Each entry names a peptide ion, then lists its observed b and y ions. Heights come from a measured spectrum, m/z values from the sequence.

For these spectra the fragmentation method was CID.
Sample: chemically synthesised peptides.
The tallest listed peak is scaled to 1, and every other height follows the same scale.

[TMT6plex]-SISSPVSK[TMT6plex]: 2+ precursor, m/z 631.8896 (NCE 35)
BEGIN PEAKS
317.20:0.38 "b1"
330.22:0.02 "y4++"
373.73:0.02 "y5++"
376.28:0.28 "y1"
417.25:0.03 "y6++"
430.29:0.39 "b2"
463.31:0.38 "y2"
473.79:0.06 "y7++"
517.32:0.45 "b3"
562.38:0.08 "y3"
604.35:0.69 "b4"
659.43:1.00 "y4"
701.40:0.03 "b5"
746.46:0.43 "y5"
800.47:0.22 "b6"
833.49:0.71 "y6"
887.50:0.14 "b7"
946.58:0.35 "y7"
END PEAKS

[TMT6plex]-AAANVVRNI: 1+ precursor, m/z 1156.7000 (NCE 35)
BEGIN PEAKS
372.24:0.13 "b2"
402.25:0.04 "y3"
443.28:0.18 "b3"
501.31:0.04 "y4"
557.32:0.76 "b4"
600.38:0.08 "y5"
656.39:1.00 "b5"
714.43:0.09 "y6"
755.46:1.00 "b6"
785.46:0.08 "y7"
856.50:0.11 "y8"
911.56:0.94 "b7"
1025.61:0.69 "b8"
END PEAKS

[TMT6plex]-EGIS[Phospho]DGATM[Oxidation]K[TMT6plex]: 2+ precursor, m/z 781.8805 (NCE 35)
BEGIN PEAKS
359.21:0.14 "b1"
376.28:0.23 "y1"
416.23:0.06 "b2"
434.23:0.05 "y6++"
517.72:0.03 "y7++"
523.31:0.07 "y2"
529.32:0.16 "b3"
574.27:0.06 "y8++"
602.78:0.05 "y9++"
624.36:0.15 "y3"
695.40:0.09 "y4"
696.32:0.13 "b4"
752.42:1.00 "y5"
811.34:0.51 "b5"
867.44:0.25 "y6"
868.37:0.13 "b6"
939.40:0.09 "b7"
1034.44:0.06 "y7"
1040.45:0.03 "b8"
1187.49:0.06 "b9"
1204.55:0.05 "y9"
END PEAKS